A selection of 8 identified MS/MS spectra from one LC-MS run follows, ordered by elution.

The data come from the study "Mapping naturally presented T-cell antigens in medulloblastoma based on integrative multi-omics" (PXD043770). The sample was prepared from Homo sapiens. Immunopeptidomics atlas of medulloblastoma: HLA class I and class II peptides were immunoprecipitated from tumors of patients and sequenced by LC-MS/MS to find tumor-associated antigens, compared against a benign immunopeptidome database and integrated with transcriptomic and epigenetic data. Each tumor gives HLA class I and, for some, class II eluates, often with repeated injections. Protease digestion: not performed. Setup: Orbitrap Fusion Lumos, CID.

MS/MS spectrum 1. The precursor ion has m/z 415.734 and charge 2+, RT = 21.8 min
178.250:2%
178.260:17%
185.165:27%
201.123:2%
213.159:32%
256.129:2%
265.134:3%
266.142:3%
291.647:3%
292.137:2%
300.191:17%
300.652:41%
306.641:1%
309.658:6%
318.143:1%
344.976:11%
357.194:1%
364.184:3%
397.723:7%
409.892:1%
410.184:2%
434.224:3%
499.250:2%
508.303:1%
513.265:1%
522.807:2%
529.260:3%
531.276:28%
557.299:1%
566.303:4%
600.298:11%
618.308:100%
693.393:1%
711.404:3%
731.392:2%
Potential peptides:
#1 VLSPADKT 99%
Monoisotopic mass: 829.4545 Da | Share of listed intensity explained: 81% | Protein: Hemoglobin subunit alpha (HBA1, P69905) | Position in protein: 2-9
Marked peaks:
a2	185.165
int LS	201.123
b2	213.159
int SPA	256.129
y5^2	266.142
b3	300.191
y6-H2O^2	300.652
y6^2	309.658
y7-H2O^2	357.194
y4	434.224
y5-H2O	513.265
y5	531.276
y6-H2O	600.298
y6	618.308
b7-H2O	693.393
b7	711.404
y7	731.392

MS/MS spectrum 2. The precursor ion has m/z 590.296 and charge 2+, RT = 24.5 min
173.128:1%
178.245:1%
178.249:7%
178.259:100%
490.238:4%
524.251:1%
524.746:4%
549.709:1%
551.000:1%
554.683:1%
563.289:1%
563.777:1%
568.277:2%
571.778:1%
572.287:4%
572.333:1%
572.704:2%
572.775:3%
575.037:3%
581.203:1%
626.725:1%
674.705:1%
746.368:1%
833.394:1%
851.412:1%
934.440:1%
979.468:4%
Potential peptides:
#1 SIQKDSSSTNL 90%
Monoisotopic mass: 1178.5779 Da | Share of listed intensity explained: 12% | Protein: Cullin-associated NEDD8-dissociated protein 1 (CAND1, Q86VP6) | Position in protein: 1214-1224
Marked peaks:
a2	173.128
y9^2	490.238
b10^2	524.746
b7	746.368
b8	833.394
y8	851.412
b9	934.440
y9	979.468

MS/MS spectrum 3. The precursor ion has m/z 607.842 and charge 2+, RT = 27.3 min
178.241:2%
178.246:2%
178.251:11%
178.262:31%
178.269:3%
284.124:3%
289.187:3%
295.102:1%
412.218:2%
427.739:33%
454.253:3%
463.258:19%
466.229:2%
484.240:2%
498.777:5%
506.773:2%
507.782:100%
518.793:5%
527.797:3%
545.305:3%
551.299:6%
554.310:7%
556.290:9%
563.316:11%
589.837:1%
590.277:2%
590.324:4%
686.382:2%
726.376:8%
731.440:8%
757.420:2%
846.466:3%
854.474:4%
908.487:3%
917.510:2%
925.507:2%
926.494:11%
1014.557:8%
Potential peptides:
#1 LSPADKTNVKAA 99%
Monoisotopic mass: 1213.6667 Da | Share of listed intensity explained: 56% | Protein: Hemoglobin subunit alpha (HBA1, P69905) | Position in protein: 3-14
Marked peaks:
int PAD	284.124
y3	289.187
int PADK	412.218
b5-H2O	466.229
b5	484.240
y10-H2O^2	498.777
y10^2	507.782
b10-H2O^2	518.793
b10^2	527.797
y11^2	551.299
b11-H2O^2	554.310
b11^2	563.316
y7	731.440
y8	846.466
b9-H2O	908.487
y9	917.510
b9	926.494
y10	1014.557

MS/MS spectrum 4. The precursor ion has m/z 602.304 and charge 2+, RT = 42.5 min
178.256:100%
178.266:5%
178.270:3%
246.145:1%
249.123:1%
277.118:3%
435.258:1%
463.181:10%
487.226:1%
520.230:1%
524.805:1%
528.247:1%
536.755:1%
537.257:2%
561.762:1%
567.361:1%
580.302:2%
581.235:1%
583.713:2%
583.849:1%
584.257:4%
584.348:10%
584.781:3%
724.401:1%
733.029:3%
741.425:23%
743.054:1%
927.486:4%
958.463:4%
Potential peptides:
#1 FEGEPGNKVNL 90%
Monoisotopic mass: 1202.5932 Da | Share of listed intensity explained: 27% | Protein: Peroxiredoxin-5, mitochondrial (PRDX5, P30044) | Position in protein: 68-78
Marked peaks:
y2	246.145
a2	249.123
b2	277.118
b4	463.181
b10-NH3^2	528.247
b10^2	536.755
b10^2 iso1	537.257
y7-NH3	724.401
y7	741.425
y9	927.486
b9	958.463

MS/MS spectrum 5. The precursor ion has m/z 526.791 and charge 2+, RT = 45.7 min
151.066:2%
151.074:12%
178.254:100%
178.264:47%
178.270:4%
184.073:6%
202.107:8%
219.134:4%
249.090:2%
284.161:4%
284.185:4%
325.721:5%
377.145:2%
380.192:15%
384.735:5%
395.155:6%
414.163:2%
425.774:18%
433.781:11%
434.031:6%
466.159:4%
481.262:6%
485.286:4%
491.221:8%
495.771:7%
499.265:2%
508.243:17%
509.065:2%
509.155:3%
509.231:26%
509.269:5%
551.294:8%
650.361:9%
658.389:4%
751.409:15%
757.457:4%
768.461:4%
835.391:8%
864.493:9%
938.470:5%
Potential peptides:
#1 TSLTVRVNY 90%
Monoisotopic mass: 1051.5662 Da | Share of listed intensity explained: 13% | Protein: Alpha-2-macroglobulin (A2M, P01023) | Position in protein: 417-425
Marked peaks:
b3-H2O	284.161
y4	551.294
y5	650.361
b6	658.389
y6	751.409
b7	757.457
y7	864.493

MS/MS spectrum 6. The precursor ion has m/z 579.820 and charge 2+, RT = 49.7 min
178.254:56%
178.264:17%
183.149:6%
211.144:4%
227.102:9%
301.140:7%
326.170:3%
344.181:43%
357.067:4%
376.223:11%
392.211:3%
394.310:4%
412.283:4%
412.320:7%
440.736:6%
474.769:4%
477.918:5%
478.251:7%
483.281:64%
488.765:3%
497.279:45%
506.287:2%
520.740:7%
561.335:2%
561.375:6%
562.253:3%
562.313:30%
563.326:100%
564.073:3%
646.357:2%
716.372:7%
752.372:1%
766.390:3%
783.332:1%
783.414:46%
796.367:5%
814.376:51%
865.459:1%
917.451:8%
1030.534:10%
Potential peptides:
#1 KLFQEHPIF 99%
Monoisotopic mass: 1157.6233 Da | Share of listed intensity explained: 23% | Protein: L-serine dehydratase/L-threonine deaminase (SDS, P20132) | Position in protein: 234-242
Marked peaks:
y3	376.223
b6^2	392.211
b7^2	440.736
b8-NH3^2	488.765
b8^2	497.279
b5	646.357
y6-H2O	752.372
b6-NH3	766.390
b6	783.414
y7	917.451
y8	1030.534

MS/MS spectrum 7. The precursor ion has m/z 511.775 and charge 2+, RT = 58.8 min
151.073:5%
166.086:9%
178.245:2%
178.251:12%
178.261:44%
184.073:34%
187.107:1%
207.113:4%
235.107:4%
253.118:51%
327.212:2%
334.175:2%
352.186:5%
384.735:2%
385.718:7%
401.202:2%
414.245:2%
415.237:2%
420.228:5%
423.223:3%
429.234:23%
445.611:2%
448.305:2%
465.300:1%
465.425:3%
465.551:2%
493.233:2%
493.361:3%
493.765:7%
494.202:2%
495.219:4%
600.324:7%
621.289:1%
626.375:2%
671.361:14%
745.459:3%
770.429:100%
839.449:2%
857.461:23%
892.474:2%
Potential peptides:
#1 RVASWAVSF 99%
Monoisotopic mass: 1021.5345 Da | Share of listed intensity explained: 64% | Protein: Regulator of G-protein signaling 12 (RGS12, O14924) | Position in protein: 708-716
Marked peaks:
y1	166.086
int VS	187.107
y2-H2O	235.107
y2	253.118
b3	327.212
y3-H2O	334.175
y3	352.186
b7^2	385.718
b4	414.245
b8-H2O^2	420.228
y4	423.223
b8^2	429.234
b5	600.324
b6	671.361
b7	770.429
b8-H2O	839.449
b8	857.461

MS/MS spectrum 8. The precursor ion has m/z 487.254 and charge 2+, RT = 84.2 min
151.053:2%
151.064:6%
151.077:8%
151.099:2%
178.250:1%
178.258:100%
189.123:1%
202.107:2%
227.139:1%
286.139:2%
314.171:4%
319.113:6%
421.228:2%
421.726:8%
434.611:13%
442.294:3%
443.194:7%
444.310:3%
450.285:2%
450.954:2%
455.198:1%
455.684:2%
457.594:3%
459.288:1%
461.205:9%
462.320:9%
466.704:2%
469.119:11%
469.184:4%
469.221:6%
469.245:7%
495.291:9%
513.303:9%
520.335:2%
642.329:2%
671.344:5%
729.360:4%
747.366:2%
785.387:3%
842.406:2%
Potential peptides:
#1 [Acetyl]-ALSM[Oxidation]PLNGL 99%
Monoisotopic mass: 972.4950 Da | Share of listed intensity explained: 18% | Protein: Chloride intracellular channel protein 4 (CLIC4, Q9Y696) | Position in protein: 2-10
Marked peaks:
y2	189.123
b2	227.139
y3-NH3	286.139
b3	314.171
b4-H2O	443.194
b4	461.205
y5	513.303
b6	671.344
y7-H2O	729.360
y7	747.366
b7	785.387
b8	842.406